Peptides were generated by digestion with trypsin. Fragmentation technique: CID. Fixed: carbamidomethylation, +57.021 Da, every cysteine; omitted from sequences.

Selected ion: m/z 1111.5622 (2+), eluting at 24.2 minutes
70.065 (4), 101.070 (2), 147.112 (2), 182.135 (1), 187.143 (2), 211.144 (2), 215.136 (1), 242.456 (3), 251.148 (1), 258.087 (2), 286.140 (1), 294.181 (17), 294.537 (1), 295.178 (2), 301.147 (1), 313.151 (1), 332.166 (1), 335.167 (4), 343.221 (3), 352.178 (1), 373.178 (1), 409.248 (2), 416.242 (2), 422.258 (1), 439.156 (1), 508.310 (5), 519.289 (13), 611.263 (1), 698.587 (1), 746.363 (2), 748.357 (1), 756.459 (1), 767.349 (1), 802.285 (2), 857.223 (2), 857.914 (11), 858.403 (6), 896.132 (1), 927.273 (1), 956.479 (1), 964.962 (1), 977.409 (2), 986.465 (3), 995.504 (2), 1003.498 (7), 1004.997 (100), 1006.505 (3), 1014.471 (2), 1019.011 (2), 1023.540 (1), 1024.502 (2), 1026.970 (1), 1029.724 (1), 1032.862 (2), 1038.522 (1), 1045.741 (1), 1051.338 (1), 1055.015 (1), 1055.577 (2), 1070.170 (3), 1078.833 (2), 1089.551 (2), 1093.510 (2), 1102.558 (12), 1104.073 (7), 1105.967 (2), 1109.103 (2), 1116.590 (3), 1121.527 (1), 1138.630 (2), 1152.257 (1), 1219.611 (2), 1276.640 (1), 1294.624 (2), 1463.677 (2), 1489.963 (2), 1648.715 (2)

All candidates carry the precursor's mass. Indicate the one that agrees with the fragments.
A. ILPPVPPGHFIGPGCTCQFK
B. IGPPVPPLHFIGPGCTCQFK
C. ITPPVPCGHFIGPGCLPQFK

Answer: C (ITPPVPCGHFIGPGCLPQFK).

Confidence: very high, 99%
Marked peaks: y1 147.112, y2 294.181, y4 519.289, y9 1003.498, y10 1116.590, y15^2 857.914, y19^2 1055.015, b2 215.136, b4 409.248, b5 508.310, b11 1219.611, b12 1276.640, b18^2 964.962, b19^2 1038.522, y9-NH3 986.465, b18-NH3^2 956.479, a2 187.143, p-H2O^2 1102.558, imm(P) 70.065, imm(Q) 101.070